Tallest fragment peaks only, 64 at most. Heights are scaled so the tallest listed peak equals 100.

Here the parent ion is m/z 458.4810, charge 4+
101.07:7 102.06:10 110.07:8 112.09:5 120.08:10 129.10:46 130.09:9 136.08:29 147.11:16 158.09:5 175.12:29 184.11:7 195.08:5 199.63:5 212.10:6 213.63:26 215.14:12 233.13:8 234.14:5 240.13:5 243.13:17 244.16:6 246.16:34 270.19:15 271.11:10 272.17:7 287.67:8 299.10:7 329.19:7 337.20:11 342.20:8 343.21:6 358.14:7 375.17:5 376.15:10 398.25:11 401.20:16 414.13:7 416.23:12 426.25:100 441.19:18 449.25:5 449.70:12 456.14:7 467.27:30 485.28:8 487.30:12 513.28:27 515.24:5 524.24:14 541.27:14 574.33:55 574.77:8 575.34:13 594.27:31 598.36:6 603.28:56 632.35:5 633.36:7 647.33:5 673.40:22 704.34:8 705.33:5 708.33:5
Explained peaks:
y1 +R 175.12
y8^2 524.24
y9^2 +T 574.77
y10^2 +G 603.28
b3 +[Formyl]-RLQ 426.25
b3^2 213.63
b4 +S 513.28
y1-NH3 158.09
y8-H2O^2 515.24
y10-H2O^2 594.27
a2 270.19
a3 398.25
a4 485.28
Imm-Q 101.07
Imm-E 102.06
Imm-R-NH3 112.09
Assignment: [Formyl]-RLQSIGTENTEENRR
Match probability: 50%
Other contenders: RLQS[Formyl]IGTENTEENRR (prob. 35%); something else (prob. 15%)
The site of the modification is ambiguous.

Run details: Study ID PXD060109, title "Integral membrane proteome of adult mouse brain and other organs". The sample was taken from Mus musculus. Experimental condition: genotype: wild type; material: skeletal muscle; extract: integral membrane fraction (carbonate-extracted); time: adult. Digest: trypsin.